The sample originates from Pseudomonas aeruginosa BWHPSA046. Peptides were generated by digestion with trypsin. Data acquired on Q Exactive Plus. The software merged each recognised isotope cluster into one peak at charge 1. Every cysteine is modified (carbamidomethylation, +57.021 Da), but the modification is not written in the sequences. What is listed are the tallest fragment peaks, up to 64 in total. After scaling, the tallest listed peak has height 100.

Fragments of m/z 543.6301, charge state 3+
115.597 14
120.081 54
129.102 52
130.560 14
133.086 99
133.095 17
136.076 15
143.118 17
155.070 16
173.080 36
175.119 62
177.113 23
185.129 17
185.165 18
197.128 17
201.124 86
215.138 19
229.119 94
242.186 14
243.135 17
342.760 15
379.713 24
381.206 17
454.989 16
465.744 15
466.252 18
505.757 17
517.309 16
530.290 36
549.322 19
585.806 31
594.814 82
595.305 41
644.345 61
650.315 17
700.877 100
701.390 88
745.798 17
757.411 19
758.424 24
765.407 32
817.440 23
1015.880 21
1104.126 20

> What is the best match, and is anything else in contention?
1) VELVEQGIPDAFRR (confidence 99%)

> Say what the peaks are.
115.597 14 n/a
120.081 54 F immonium
129.102 52 n/a
130.560 14 n/a
133.086 99 n/a
133.095 17 n/a
136.076 15 n/a
143.118 17 n/a
155.070 16 n/a
173.080 36 n/a
175.119 62 y_1
177.113 23 n/a
185.129 17 n/a
185.165 18 n/a
197.128 17 n/a
201.124 86 a_2
215.138 19 internal EL-CO
229.119 94 b_2
242.186 14 n/a
243.135 17 internal EL
342.760 15 n/a
379.713 24 n/a
381.206 17 y_6++
454.989 16 n/a
465.744 15 n/a
466.252 18 n/a
505.757 17 n/a
517.309 16 n/a
530.290 36 y_9++
549.322 19 y_4
585.806 31 y_10-H2O++
594.814 82 y_10++
595.305 41 n/a
644.345 61 y_11++
650.315 17 n/a
700.877 100 y_12++
701.390 88 n/a
745.798 17 n/a
757.411 19 n/a
758.424 24 n/a
765.407 32 y_13++
817.440 23 n/a
1015.880 21 n/a
1104.126 20 n/a

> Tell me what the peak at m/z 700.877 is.
That peak, m/z 700.877, is y_12++: the last 12 residues (LVEQGIPDAFRR), charge 2+.

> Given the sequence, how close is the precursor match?
The deviation from the calculated m/z of 543.6300 is +0.2 ppm.

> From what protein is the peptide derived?
Uncharacterized protein (ALP65_01349, A0A3M5EW79), residues 17 to 30 (shared; other genes: 6).

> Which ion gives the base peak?
Ion y_12++ is the peak at m/z 700.877: the last 12 residues (LVEQGIPDAFRR), charge 2+.